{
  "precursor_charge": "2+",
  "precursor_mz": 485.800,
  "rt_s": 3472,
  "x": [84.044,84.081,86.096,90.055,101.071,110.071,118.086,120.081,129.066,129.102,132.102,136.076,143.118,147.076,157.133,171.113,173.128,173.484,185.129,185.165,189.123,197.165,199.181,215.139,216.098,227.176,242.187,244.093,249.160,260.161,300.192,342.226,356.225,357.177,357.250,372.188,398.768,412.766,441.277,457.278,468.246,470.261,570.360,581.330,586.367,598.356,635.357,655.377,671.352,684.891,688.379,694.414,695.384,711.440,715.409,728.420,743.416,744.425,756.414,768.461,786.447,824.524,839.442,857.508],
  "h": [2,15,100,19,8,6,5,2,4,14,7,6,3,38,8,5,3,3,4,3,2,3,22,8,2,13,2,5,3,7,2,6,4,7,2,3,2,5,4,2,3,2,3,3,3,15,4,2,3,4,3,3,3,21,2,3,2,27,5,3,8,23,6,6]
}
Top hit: LLKNELLGA (99%)
Mods: none; Formula: C44H79N11O13; Monoisotopic mass: 969.5859 Da; Share of listed intensity explained: 70%; Backbone bonds with an ion: 6 of 8; From protein: Fizzy-related protein homolog (FZR1, Q9UM11); Protein's organism: Homo sapiens; Observed mass: 969.585 Da
Peak labels: immonium E-18 (84.044) | immonium K-17 (84.081) | immonium L/I (86.096) | y1 (90.055) | y2-18 (129.066) | int(LG-28) (143.118) | y2 (147.076) | int(LG) (171.113) | a2 (199.181) | int(NE-28) (216.098) | b2 (227.176) | int(LK) (242.187) | int(NE) (244.093) | y3 (260.161) | b6^2 (356.225) | int(NEL) (357.177) | int(KNE) (372.188) | b7^2 (412.766) | b8^2 (441.277) | int(NELL) (470.261) | a5 (570.360) | b5-17 (581.330) | b5 (598.356) | b6-17 (694.414) | b6 (711.440) | y7 (744.425) | b7 (824.524) | y8 (857.508)

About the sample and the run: Sample from Homo sapiens. Sample details: run type: fraction series; strain: SK-N-MC expressing HLA-A*02:01; material: cells; health: Ewing sarcoma; treatment: interferon gamma; dose: 100 IU/mL; time: 24 h; extract: HLA class I peptides (bb7.2 immunoprecipitation); fraction: 10. Digestion: none; peptides measured without protease treatment. MS2 spectra: HCD, acquired on Orbitrap Fusion.